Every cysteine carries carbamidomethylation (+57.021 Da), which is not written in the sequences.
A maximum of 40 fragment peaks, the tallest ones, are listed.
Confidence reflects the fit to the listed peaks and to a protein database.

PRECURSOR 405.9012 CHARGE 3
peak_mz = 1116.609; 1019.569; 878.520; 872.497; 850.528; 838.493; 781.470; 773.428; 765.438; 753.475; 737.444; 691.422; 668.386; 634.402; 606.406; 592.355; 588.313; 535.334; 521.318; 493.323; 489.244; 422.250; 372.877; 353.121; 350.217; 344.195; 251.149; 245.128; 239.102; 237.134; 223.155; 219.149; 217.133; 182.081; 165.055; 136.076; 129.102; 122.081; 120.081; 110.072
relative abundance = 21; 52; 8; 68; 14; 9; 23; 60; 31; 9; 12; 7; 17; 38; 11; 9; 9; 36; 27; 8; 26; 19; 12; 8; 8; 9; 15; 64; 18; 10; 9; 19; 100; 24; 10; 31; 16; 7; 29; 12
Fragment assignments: 110.072 -> immonium H | 120.081 -> immonium F | 136.076 -> immonium Y | 182.081 -> y1 | 223.155 -> internal HI-CO | 237.134 -> internal VH | 239.102 -> y2 | 245.128 -> y4²⁺ | 251.149 -> internal HI | 344.195 -> b3 | 350.217 -> internal VHI | 372.877 -> y10³⁺ | 422.250 -> internal GKVH | 489.244 -> y4 | 588.313 -> y5 | 773.428 -> y7 | 872.497 -> y8 | 1019.569 -> y9 | 1116.609 -> y10
Peptide call: VPFVGKVHIGY
Est. probability: 99%
Runners-up: none found
Calculated mass: 1214.6812 Da | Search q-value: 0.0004 | Protein: GTP cyclohydrolase 1 (GCH1, P30793) | Protein positions: 146-156

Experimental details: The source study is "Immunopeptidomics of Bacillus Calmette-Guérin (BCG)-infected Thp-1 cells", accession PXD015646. Recorded for this sample: organism: Homo sapiens infected with Mycobacterium bovis BCG; strain: THP-1; material: macrophage-like cells (PMA-differentiated); treatment: infection with BCG-GFP; extract: HLA class I-bound peptides (W6/32 immunoprecipitation); fraction: pooled odd HPLC fractions. Protease: none. Instrument: Orbitrap Fusion Lumos.